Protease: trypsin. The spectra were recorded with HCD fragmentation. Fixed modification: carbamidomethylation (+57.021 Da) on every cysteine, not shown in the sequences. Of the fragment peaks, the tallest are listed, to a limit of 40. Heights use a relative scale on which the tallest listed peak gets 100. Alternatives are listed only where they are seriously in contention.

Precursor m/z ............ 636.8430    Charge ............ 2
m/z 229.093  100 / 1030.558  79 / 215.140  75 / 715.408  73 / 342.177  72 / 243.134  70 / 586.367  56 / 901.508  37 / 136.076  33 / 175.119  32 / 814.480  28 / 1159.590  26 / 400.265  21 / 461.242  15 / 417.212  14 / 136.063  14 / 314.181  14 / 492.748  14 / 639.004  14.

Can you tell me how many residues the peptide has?
Its length is 11 residues.

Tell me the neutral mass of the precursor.
Result 1271.671 Da; calc: (m/z − 1.00728) × 2.

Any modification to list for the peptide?
No modification to report.

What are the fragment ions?
m/z 175.119: y1 +R
m/z 586.367: y5
m/z 715.408: y6 +E
m/z 814.480: y7 +V
m/z 901.508: y8 +S
m/z 1030.558: y9 +E
m/z 1159.590: y10 +E
m/z 243.134: b2 +IE
m/z 215.140: a2

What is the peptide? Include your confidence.
IEESVEGLQIR
Assignment confidence: 99%

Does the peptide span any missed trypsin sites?
Missed cleavages: none.

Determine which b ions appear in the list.
b2.